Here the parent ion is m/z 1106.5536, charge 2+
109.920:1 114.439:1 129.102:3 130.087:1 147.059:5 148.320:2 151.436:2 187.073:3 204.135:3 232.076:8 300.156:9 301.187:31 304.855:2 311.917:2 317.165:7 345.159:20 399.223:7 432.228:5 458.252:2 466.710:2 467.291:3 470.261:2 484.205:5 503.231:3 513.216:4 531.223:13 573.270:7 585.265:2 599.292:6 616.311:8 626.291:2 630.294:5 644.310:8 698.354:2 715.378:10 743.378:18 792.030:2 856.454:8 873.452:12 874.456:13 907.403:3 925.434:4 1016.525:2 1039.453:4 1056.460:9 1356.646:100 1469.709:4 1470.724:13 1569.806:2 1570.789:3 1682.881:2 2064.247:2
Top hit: C[+71.0371]GIGEIVIPENE[+14.0157]PGSSIMPGK - 30%; alternatively C[+71.0371]GIGEIVIPE[+14.0157]NEPGSSIMPGK - 5%; alternatively anything else - 65%
The doubt is over which residue is modified.
Explained peaks, assuming the first: 1356.646 [y13+] | 301.187 [y3+] | 345.159 [b3+] | 743.378 [b7+] | 531.223 [b5+] | 874.456 [y9+ isotope] | 873.452 [y9+] | 715.378 [a7+] | 300.156 [int. IGE] | 232.076 [b2+] | 644.310 [b6+] | 856.454 [b8+] | 616.311 [a6+] | 317.165 [a3+] | 573.270 [int. PGSSIM] | 399.223 [int. GEIV] | 147.059 [a1+] | 484.205 [int. PENE[+14.0157]] | 630.294 [y12++] | 432.228 [y4+] | 513.216 [b5-H2O+] | 187.073 [int. GE] | 503.231 [a5+] | 129.102 [y1-H2O+] | 204.135 [y2+] | 626.291 [b6-H2O+] | 130.087 [y1-NH3+]

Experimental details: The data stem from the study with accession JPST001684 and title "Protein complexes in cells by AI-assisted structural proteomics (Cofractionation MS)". Organism of origin: Bacillus subtilis subsp. subtilis str. 168. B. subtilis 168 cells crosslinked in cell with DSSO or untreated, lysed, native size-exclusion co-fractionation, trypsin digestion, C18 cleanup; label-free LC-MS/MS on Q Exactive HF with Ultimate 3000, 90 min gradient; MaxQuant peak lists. Conditions of this sample: strain: 168. Digestion: trypsin.